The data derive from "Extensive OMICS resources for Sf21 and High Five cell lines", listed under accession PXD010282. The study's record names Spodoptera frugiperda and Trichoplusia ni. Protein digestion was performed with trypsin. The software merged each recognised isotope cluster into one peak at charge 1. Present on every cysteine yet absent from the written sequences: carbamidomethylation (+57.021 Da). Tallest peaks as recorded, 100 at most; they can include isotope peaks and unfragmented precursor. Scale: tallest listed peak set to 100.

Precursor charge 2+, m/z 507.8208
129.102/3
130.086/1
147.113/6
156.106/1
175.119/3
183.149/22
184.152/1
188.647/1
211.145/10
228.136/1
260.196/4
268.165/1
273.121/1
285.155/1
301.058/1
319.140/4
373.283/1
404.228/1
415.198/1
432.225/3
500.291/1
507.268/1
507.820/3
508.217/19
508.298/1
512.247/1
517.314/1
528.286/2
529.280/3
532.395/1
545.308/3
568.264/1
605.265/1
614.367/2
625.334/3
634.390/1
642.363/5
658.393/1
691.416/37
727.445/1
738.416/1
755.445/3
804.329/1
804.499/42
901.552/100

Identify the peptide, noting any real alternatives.
LPLGNFLLK
Certainty: firm

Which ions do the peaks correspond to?
129.102  y1-H2O
130.086  y1-NH3
147.113  y1
183.149  a2
184.152  a2 M+1
211.145  b2
260.196  y2
268.165  internal PLG
285.155  internal LGN
319.140  internal GNF
373.283  y3
432.225  internal LGNF
507.820  p++
529.280  internal PLGNF
614.367  a6
625.334  b6-NH3
634.390  y5
642.363  b6
691.416  y6
738.416  b7-NH3
755.445  b7
804.499  y7
901.552  y8

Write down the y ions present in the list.
y1, y2, y3, y5, y6, y7 and y8.

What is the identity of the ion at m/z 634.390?
Peak m/z 634.390 -> y5: the last 5 residues (NFLLK), charge 1+.

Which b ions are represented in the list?
b2, b6 and b7.